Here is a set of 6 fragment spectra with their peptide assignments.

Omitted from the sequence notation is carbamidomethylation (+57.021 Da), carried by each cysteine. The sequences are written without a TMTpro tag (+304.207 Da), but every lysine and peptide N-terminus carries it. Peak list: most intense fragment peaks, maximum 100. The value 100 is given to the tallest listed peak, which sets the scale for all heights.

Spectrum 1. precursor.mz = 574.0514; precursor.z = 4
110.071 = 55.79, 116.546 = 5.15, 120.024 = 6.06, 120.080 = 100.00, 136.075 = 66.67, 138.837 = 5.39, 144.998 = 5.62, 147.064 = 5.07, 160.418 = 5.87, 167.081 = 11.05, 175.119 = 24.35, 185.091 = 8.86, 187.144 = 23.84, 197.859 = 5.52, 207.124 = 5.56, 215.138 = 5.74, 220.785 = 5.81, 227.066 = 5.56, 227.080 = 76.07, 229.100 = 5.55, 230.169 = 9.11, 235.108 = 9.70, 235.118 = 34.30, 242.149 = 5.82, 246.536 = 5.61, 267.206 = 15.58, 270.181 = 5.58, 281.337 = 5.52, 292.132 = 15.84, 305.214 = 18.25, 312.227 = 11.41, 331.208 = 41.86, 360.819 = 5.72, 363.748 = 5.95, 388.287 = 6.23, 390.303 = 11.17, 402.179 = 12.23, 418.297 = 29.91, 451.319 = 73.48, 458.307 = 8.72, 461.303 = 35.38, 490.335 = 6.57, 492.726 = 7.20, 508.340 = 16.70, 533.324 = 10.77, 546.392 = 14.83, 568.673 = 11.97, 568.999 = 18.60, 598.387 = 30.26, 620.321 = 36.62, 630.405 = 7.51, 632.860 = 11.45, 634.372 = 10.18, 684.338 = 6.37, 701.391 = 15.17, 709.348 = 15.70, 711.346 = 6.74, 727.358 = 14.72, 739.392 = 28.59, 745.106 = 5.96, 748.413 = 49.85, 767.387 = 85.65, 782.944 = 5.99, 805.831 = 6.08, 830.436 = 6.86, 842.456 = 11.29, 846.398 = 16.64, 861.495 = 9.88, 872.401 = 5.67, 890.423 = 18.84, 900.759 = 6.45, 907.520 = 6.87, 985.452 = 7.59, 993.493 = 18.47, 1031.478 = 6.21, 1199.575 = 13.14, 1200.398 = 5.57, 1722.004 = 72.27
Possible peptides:
1. LDTNLPHTLSGEHGADGVR, 0.99
Modifications: only the fixed ones
Elemental formula: C91[13C]7H158N28[15N]2O33
Monoisotopic mass: 2292.1783 Da
Bonds covered: 9 of 18
Annotated peaks: 110.07 -> immonium H, 748.41 -> b4, 331.21 -> y3, 418.30 -> b1, 175.12 -> y1, 305.21 -> cleaved tag, 390.30 -> a1, 533.32 -> b2, 634.37 -> b3, 861.50 -> b5, 492.73 -> y10 2+, 711.35 -> y7

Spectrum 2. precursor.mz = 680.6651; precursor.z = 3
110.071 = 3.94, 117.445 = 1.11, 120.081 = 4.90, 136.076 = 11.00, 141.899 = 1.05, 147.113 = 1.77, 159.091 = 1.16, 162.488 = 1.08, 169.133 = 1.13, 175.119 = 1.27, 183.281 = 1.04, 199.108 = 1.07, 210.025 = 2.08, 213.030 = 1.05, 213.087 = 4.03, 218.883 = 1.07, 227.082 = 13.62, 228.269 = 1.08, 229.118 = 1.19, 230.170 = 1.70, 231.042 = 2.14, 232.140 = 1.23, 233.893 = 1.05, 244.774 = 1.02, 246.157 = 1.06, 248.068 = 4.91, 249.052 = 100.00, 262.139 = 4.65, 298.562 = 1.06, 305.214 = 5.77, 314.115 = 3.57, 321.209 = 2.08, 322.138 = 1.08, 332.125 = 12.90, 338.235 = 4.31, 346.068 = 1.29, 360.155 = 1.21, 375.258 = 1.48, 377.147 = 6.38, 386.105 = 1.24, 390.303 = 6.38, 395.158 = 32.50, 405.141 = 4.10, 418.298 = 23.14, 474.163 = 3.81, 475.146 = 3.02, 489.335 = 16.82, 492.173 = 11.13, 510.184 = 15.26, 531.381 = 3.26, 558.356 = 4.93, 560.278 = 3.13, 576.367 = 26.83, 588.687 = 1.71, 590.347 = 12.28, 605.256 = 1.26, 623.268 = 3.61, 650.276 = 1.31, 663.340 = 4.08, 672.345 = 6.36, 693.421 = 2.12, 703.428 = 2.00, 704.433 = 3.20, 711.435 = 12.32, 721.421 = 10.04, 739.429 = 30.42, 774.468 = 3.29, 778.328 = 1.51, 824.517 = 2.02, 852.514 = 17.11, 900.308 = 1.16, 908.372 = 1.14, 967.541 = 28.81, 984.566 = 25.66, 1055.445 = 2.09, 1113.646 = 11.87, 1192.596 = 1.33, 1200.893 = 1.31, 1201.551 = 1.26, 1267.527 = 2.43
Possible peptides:
1. LGDIAPDFEQDSSEGR, 0.90
Modifications: only the fixed ones
Elemental formula: C80[13C]7H135N21[15N]2O33
Monoisotopic mass: 2038.9768 Da
Bonds covered: 8 of 15
Annotated peaks: 418.30 -> b1, 590.35 -> b3, 390.30 -> a1, 305.21 -> cleaved tag, 120.08 -> immonium F, 774.47 -> b5, 703.43 -> b4, 778.33 -> y7, 650.28 -> y6, 175.12 -> y1, 232.14 -> y2

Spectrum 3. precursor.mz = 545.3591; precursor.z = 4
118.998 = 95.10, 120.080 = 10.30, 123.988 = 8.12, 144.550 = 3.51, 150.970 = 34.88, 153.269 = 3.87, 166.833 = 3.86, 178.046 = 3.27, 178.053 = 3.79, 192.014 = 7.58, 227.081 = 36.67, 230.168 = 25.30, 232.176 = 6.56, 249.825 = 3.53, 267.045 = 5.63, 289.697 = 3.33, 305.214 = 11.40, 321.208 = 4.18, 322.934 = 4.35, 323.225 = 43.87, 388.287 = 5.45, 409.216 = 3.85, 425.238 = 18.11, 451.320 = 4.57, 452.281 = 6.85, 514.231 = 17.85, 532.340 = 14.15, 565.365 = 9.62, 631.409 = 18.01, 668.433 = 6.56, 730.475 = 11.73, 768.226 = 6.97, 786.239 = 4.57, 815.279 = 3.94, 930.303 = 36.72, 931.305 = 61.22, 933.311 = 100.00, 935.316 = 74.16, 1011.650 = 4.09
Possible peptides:
1. AVGVVIPQLNKK, 0.90
Modifications: only the fixed ones
Elemental formula: C82[13C]21H179N19[15N]6O24
Monoisotopic mass: 2177.4081 Da
Bonds covered: 5 of 11
Annotated peaks: 631.41 -> b4, 532.34 -> b3, 730.48 -> b5, 305.21 -> cleaved tag, 668.43 -> y6 2+, 451.32 -> y1

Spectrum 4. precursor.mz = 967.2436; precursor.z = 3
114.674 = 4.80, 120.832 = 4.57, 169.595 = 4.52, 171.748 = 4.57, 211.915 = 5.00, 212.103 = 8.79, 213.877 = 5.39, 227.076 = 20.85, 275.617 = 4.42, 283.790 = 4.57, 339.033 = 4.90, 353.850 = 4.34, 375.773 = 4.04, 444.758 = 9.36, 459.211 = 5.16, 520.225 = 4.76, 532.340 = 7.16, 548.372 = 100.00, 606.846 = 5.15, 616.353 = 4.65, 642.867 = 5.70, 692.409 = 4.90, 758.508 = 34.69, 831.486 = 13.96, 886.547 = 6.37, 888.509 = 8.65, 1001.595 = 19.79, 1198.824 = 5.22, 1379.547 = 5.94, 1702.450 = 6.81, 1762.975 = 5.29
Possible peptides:
1. GAVLADGLQTALSQTIANLPIPK, 0.90
Modifications: only the fixed ones
Elemental formula: C118[13C]14H225N29[15N]4O38
Monoisotopic mass: 2898.7039 Da
Bonds covered: 6 of 22
Annotated peaks: 548.37 -> y2, 758.51 -> y4, 1001.60 -> b8, 831.49 -> b6, 888.51 -> b7, 532.34 -> b3

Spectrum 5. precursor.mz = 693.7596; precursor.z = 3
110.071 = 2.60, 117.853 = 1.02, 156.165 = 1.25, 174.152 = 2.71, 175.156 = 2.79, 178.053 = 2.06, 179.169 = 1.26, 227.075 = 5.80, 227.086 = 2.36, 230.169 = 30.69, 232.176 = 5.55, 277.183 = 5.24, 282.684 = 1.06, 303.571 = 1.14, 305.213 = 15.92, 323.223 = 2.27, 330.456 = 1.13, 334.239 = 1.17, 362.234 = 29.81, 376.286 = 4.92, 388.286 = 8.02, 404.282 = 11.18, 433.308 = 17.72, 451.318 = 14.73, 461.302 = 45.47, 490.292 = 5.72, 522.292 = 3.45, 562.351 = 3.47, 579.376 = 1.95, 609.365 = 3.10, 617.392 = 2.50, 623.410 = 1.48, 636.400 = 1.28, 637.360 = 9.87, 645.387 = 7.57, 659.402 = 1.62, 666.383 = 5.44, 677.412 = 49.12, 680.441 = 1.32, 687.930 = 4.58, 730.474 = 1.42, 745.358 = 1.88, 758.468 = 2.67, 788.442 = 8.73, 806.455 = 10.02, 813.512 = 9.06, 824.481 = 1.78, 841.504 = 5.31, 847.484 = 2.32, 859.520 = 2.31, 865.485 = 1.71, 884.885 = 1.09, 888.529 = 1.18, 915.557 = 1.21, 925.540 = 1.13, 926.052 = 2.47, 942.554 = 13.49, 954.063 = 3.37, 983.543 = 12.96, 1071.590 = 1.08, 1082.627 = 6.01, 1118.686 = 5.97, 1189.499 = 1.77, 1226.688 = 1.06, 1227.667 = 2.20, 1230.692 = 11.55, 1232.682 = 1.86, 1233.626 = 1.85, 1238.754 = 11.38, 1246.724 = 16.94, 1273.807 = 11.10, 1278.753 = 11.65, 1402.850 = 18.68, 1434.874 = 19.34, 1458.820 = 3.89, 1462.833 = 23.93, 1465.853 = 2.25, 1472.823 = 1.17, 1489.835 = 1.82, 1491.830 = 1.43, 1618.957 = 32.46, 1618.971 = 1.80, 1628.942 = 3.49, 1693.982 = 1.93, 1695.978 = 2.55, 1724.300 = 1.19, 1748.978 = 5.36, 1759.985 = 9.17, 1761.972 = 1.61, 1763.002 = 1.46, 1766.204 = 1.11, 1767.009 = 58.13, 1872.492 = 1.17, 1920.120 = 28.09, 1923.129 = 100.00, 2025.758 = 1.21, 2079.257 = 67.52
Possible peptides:
1. GVPSPVKEPEK, 0.99
Modifications: only the fixed ones
Elemental formula: C76[13C]21H162N16[15N]6O26
Monoisotopic mass: 2078.2557 Da
Bonds covered: 7 of 10
Annotated peaks: 2079.26 -> precursor, 677.41 -> y3, 461.30 -> b2, 362.23 -> b1, 1434.87 -> y7, 1402.85 -> b8, 433.31 -> a2, 305.21 -> cleaved tag, 451.32 -> y1, 942.55 -> internal-PSPVKE, 1238.75 -> y5, 1273.81 -> b7, 806.46 -> y4, 813.51 -> a6, 788.44 -> y4-H2O, 645.39 -> b4, 841.50 -> b6, 1628.94 -> b10, 562.35 -> y2-H2O, 758.47 -> internal-PVKE, 617.39 -> a4, 859.52 -> y10 2+, 1618.97 -> y9, 659.40 -> y3-H2O, 334.24 -> a1

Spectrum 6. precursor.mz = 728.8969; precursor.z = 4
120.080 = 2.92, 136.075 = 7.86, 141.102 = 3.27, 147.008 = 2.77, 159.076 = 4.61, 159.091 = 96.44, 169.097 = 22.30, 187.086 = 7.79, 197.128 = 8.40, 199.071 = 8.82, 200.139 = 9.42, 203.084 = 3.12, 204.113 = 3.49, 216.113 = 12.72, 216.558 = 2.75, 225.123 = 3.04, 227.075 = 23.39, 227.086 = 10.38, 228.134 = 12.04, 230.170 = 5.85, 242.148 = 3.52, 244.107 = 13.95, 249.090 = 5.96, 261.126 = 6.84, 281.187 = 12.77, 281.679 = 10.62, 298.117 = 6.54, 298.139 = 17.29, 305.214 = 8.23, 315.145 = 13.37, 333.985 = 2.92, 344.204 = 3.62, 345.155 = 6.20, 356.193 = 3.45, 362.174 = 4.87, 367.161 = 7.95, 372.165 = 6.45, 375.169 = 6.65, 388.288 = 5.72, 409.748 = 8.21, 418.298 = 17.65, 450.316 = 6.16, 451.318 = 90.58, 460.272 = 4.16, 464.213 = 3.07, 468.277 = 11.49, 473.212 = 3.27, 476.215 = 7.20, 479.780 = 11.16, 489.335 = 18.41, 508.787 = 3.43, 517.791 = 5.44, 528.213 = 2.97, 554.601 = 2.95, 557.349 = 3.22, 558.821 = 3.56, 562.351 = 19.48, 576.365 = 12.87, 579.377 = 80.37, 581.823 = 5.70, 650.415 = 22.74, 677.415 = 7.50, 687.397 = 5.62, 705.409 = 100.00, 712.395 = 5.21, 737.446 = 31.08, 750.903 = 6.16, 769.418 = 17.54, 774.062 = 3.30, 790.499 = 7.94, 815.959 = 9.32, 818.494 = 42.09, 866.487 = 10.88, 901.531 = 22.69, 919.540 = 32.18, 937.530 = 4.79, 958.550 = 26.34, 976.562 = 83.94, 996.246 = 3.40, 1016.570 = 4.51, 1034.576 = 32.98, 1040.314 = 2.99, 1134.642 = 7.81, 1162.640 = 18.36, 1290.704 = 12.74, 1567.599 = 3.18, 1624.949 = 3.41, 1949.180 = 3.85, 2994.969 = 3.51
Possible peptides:
1. LASELTGWQINIM[+15.9949]TPAESAQK, 0.99
Modifications: oxidation on M13
Elemental formula: C116[13C]14H212N28[15N]4O40S
Monoisotopic mass: 2911.5610 Da
Bonds covered: 16 of 20
Annotated peaks: 705.41 -> b4, 159.09 -> immonium W, 451.32 -> y1, 976.56 -> b7, 579.38 -> y2, 818.49 -> b5, 1034.58 -> y7, 919.54 -> b6, 737.45 -> y4, 958.55 -> b7-H2O, 650.42 -> y3, 901.53 -> b6-H2O, 169.10 -> internal-PA, 562.35 -> y2-NH3, 489.34 -> b2, 1162.64 -> b8, 418.30 -> b1, 298.14 -> internal-PAE, 244.11 -> internal-GW, 315.15 -> internal-WQ, 576.37 -> b3, 1290.70 -> b9, 216.11 -> internal-GW-CO, 228.13 -> internal-IN, 866.49 -> y5, 281.68 -> y2-NH3 2+, 200.14 -> internal-IN-CO, 305.21 -> cleaved tag, 790.50 -> a5, 1134.64 -> a8, 677.42 -> a4, 476.22 -> internal-NIM[+15.9949]T, 261.13 -> internal-IM[+15.9949], 375.17 -> internal-NIM[+15.9949], 372.17 -> internal-GWQ, 345.16 -> internal-TGW, 249.09 -> internal-M[+15.9949]T, 687.40 -> b4-H2O, 517.79 -> y7 2+, 362.17 -> internal-IM[+15.9949]T, 937.53 -> y6, 159.08 -> internal-AS, 1016.57 -> y7-H2O, 242.15 -> internal-QI, 356.19 -> internal-QIN, 508.79 -> y7-H2O 2+, 141.10 -> internal-PA-CO, 473.21 -> internal-TGWQ

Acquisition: Proteolytic enzyme: trypsin. Which instrument? Orbitrap Exploris 480. The software merged each recognised isotope cluster into one peak at charge 1.